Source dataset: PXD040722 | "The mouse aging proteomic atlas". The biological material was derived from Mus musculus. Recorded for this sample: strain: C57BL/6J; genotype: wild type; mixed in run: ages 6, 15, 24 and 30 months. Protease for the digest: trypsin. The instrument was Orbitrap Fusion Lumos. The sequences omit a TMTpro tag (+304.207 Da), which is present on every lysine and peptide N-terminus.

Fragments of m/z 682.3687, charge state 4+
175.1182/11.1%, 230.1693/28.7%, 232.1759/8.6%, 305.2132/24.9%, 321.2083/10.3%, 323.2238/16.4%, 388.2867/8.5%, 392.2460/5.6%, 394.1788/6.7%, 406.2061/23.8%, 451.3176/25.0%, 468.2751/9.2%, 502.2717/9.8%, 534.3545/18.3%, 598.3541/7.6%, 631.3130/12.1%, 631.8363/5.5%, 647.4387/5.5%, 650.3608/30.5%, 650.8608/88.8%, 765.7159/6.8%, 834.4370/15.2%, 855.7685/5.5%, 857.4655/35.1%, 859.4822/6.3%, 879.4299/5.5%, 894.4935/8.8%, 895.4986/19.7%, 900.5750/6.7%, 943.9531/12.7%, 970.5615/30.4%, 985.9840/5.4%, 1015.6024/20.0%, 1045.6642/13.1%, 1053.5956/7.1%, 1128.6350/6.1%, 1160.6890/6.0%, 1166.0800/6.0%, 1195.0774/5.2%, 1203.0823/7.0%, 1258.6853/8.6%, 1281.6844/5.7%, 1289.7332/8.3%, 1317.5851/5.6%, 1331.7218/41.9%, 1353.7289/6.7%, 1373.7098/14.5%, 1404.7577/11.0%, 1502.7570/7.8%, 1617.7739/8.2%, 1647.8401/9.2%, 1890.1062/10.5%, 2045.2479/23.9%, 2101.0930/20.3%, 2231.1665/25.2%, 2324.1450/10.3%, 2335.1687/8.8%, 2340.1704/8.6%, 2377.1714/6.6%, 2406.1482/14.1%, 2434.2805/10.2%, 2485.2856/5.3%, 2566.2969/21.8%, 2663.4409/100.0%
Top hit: YKDQDDEDRELIM[+15.9949]K
ID confidence: 90%
Modified residues: oxidation on M13 | Bond coverage: 9 of 13 | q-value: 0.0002 | Observed mass: 2725.446 Da | Stretches of unproven order: Q4-D5, R9-I12
Marked peaks: whole tag at 305.2132, y1 at 451.3176, b1 at 468.2751, y2-CH4SO at 534.3545, y2 at 598.3541, y3-CH4SO at 647.4387, b2 at 900.5750, b3 at 1015.6024, y6-CH4SO at 1045.6642, y7-CH4SO at 1160.6890, b5 at 1258.6853, y8-CH4SO at 1289.7332, y8 at 1353.7289, b6 at 1373.7098, y9-CH4SO at 1404.7577, b7 at 1502.7570, b8 at 1617.7739, y11-CH4SO at 1647.8401